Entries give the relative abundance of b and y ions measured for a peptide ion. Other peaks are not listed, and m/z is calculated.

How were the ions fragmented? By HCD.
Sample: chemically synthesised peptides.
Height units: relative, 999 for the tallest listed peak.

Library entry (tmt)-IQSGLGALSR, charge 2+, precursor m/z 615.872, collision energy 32
175.119	40	y(1)
343.254	50	b(1)
471.313	20	b(2)
615.366	150	b(4)
616.378	999	y(6)
673.399	10	y(7)
728.450	10	b(5)
760.431	30	y(8)
785.472	30	b(6)
856.509	50	b(7)
888.490	60	y(9)
969.593	30	b(8)
1056.625	20	b(9)

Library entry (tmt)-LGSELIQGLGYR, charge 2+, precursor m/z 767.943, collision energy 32
175.119	500	y(1)
343.254	749	b(1)
616.350	500	b(4)
729.434	500	b(5)
842.518	500	b(6)
919.536	250	y(8)
970.577	250	b(7)
1027.599	250	b(8)
1192.632	999	y(11)

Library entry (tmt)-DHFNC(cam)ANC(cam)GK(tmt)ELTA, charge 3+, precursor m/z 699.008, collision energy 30
191.103	150	y(2)
241.632	50	b(2) 2+
315.166	190	b(3) 2+
345.197	180	b(1)
372.187	929	b(4) 2+
452.203	999	b(5) 2+
482.256	569	b(2)
487.721	539	b(6) 2+
504.273	30	y(7) 2+
544.743	579	b(7) 2+
624.758	180	b(8) 2+
629.324	250	b(3)
653.269	50	b(9) 2+
743.367	310	b(4)
790.487	60	y(5)
831.898	120	b(10) 2+
847.509	380	y(6)
896.419	120	b(11) 2+
903.398	60	b(5)
952.961	50	b(12) 2+
974.435	110	b(6)
1007.539	270	y(7)
1088.478	110	b(7)
1121.582	290	y(8)
1192.619	90	y(9)

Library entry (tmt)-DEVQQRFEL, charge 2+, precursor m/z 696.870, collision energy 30
261.145	70	y(2)
345.197	460	b(1)
474.240	330	b(2)
493.267	539	b(6) 2+
564.314	50	y(4)
566.801	170	b(7) 2+
573.308	310	b(3)
631.322	999	b(8) 2+
692.373	90	y(5)
701.367	320	b(4)
820.431	110	y(6)
829.425	130	b(5)
919.500	220	y(7)
1048.542	340	y(8)

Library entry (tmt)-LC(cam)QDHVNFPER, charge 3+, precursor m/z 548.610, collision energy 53
175.119	999	y(1)
304.162	70	y(2)
343.254	849	b(1)
401.214	320	y(3)
442.218	120	b(5) 2+
503.285	599	b(2)
548.283	120	y(4)
631.344	170	b(3)
662.326	150	y(5)
746.370	709	b(4)
761.394	80	y(6)
898.453	20	y(7)

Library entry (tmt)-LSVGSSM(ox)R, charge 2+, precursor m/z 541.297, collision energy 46
175.119	999	y(1)
343.254	509	b(1)
370.174	20	y(7) 2+
430.286	659	b(2)
529.355	310	b(3)
586.376	529	b(4)
673.408	380	b(5)
760.440	230	b(6)

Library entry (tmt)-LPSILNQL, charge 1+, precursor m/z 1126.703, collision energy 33
260.160	40	y(2)
343.254	999	b(1)
374.203	60	y(3)
440.307	60	b(2)
487.287	30	y(4)
527.339	320	b(3)
600.372	10	y(5)
640.423	450	b(4)
753.507	290	b(5)
784.456	240	y(7)
867.550	180	b(6)
995.609	110	b(7)

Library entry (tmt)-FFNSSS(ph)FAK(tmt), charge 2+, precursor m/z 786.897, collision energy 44
376.276	669	y(1)
377.239	999	b(1)
447.313	330	y(2)
524.307	390	b(2)
594.381	190	y(3)
638.350	480	b(3)
725.382	230	b(4)
812.414	80	b(5)